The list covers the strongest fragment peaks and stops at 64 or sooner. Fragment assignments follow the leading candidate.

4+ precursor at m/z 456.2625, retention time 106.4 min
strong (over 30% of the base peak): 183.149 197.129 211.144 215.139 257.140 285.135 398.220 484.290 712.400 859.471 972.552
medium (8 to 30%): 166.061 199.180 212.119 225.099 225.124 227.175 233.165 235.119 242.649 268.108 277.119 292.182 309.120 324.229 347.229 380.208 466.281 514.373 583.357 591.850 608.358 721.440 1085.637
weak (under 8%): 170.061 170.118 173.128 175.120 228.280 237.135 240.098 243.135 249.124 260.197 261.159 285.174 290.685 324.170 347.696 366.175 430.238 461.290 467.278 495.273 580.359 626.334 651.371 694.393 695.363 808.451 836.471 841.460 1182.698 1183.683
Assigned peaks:
260.20: y2 +LK
347.23: y3 +S
484.29: y4 +H
242.65: y4²⁺
583.36: y5 +V
292.18: y5²⁺
712.40: y6 +E
859.47: y7 +F
430.24: y7²⁺
972.55: y8 +L
1085.64: y9 +L
1182.70: y10 +P
591.85: y10²⁺
243.14: b2 +EL
466.28: y4-H2O
694.39: y6-H2O
347.70: y6-H2O²⁺
841.46: y7-H2O
651.37: y11-H2O²⁺
225.12: b2-H2O
215.14: a2
324.23: internal-PLL
366.18: internal-EVH
398.22: internal-LFH
461.29: internal-HPLL
495.27: internal-LFHP
Candidate peptides:
1) ELLFHPLLFEVHSLK (0.99)
Formula: C89H136N20O21 | Explained intensity: 39% | Bond coverage: 10 of 14 | Protein: Nuclear receptor-binding protein homolog (A0A8R2LY31) | Residues: 293-307 | Taxon: Bombyx mori

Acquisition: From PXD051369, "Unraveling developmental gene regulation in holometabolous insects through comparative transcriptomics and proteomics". The sample analysed here came from Bombyx mori. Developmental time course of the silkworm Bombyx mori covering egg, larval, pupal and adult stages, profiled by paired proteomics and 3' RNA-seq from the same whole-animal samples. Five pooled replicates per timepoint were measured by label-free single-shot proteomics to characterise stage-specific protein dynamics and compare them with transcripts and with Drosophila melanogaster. Conditions of this sample: material: whole animal; time: egg, freshly laid (white); stage: egg. Protein digestion was performed with trypsin. Spectra from Orbitrap Exploris 480, fragmentation method HCD.